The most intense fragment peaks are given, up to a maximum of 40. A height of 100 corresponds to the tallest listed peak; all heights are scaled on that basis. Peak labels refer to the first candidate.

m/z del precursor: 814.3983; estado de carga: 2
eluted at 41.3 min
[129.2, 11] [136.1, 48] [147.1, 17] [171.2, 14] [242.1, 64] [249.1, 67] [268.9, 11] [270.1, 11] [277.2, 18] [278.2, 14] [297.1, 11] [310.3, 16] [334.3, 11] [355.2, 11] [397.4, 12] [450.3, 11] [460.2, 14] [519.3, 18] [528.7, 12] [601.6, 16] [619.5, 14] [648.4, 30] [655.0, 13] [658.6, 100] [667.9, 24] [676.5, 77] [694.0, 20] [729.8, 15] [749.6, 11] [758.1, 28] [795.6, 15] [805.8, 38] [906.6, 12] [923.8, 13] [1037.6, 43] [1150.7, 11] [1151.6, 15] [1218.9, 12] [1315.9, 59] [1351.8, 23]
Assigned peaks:
  147.1 y1 +K
  310.3 y2 +Y
  397.4 y3 +S
  648.4 y5 +NH
  795.6 y6 +F
  923.8 y7 +Q
  1037.6 y8 +N
  519.3 y8++
  1150.7 y9 +I
  619.5 y10++ +S
  1351.8 y12 +GG
  676.5 y12++
  758.1 y13++ +Y
  277.2 b2 +LY
  334.3 b3 +G
  129.2 y1-H2O
  906.6 y7-NH3
  460.2 b5-H2O
  249.1 a2
  450.3 a5
  805.8 p-H2O++
  136.1 imm(Y)
Hits:
* LYGGSINQFNHSYK (very strong)
PTMs: none | Molecular formula: C74H106N20O22 | Explained intensity: 56% | Backbone bonds with an ion: 12 of 13 | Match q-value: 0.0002 | Source protein: O-acetylhomoserine aminocarboxypropyltransferase (KEC54_14375, A0AAX3W9S2) | Taxon: Methylorubrum extorquens | Order not shown by the fragments: N10-H11

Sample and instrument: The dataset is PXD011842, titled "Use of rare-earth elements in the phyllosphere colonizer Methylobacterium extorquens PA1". The sample comes from Methylorubrum extorquens PA1. The sample: strain: PA1; material: bacterial cells. The digestion used trypsin. Measured on Orbitrap Fusion (HCD). Fragments were measured at unit resolution, so match them within 0.5 m/z.